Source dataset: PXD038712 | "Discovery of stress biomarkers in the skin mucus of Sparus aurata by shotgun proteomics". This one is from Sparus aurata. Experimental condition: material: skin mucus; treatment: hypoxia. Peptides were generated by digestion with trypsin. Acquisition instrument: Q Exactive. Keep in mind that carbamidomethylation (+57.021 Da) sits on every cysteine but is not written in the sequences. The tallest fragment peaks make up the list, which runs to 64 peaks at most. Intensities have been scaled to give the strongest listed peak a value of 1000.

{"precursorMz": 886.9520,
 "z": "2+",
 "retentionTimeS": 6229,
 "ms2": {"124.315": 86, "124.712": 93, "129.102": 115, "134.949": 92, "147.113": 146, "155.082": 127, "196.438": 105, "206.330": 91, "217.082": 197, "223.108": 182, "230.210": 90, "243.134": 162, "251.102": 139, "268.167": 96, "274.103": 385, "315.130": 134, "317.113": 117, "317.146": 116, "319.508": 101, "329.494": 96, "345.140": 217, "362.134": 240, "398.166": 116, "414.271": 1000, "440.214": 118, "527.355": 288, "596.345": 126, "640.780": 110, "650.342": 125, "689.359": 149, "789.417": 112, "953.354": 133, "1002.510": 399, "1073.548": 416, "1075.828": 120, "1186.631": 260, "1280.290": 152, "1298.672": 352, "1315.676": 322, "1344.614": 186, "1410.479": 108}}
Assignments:
y1 147.113
y4 414.271
y5 527.355
y10 1002.510
y11 1073.548
y12 1186.631
y13 1315.676
b2 217.082
b3 274.103
b4 345.140
y1-18 129.102
b5-18 440.214
a4 317.146
int PG 155.082
int LE 243.134
int LPG 268.167
Assignment: SEGALELADSSADLPGLK (very strong)
PTMs: none
Formula: C75H125N19O30
Precursor error: +3.1 ppm
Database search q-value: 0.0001
Protein's organism: Sparus aurata
Residues whose order the peaks leave open: S1-E2, D9-D13, P15-L17